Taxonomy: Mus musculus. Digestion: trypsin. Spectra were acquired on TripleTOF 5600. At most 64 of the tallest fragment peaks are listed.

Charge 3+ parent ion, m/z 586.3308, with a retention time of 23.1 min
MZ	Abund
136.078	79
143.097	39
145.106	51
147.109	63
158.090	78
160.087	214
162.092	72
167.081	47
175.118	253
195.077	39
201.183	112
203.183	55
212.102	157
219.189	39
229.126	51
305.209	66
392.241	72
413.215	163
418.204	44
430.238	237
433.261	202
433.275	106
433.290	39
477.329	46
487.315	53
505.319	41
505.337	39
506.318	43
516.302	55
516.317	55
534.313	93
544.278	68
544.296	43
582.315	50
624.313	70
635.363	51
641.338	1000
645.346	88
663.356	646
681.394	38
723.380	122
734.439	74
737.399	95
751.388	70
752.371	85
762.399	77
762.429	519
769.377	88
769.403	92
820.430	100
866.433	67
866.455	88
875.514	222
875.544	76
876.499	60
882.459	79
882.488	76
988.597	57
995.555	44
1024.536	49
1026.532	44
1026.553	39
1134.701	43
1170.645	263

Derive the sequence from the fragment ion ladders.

The precursor ion (m/z 586.3308, charge 3+) has a neutral mass of 1755.971 Da.

The y ions, taken from the C-terminus, build up from water plus a proton (19.018):
y1 175.118: +156.100 = R
y(n) 430.238: +255.120 = an unassigned stretch
y(n) 544.278: +114.040 = N
y(n) 641.338: +97.060 = P
y(n) 769.403: +128.065 = Q
y(n) 882.488: +113.085 = L/I
y(n) 995.555: +113.067 = L/I
MH+ - last y ion: 761.42 = an unassigned stretch

Series: b; read from: N-terminus; start: a proton (1.007):
b1 433.275: +432.268 = Q with the terminal +304.21
b2 534.313: +101.038 = T
b3 663.356: +129.043 = E
b4 762.429: +99.073 = V
b5 875.514: +113.085 = L/I
b6 988.597: +113.083 = L/I

From these steps alone: (itraq8)-QTEVLLQPN<gap 255.120>R. Each L may be isoleucine.

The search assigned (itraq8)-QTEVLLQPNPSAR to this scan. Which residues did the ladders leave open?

PSA accounts for the 255.120 gap (calc. 255.122).
The peptide's calculated mass is 1755.979 Da.

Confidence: confident, 99%
Fragment annotation: 641.338: y6, 663.356: b3, 762.429: b4, 175.118: y1, 430.238: y4, 875.514: b5, 413.215: y4-NH3, 212.102: internal PN, 433.275: b1, 534.313: b2, 769.403: y7, 645.346: b3-H2O, 752.371: y7-NH3, 158.090: y1-NH3, 882.488: y8, 734.439: a4, 751.388: y7-H2O, 624.313: y6-NH3, 544.278: y5, 988.597: b6, 516.302: b2-H2O, 635.363: a3, 229.126: y2-NH3, 995.555: y9, 506.318: a2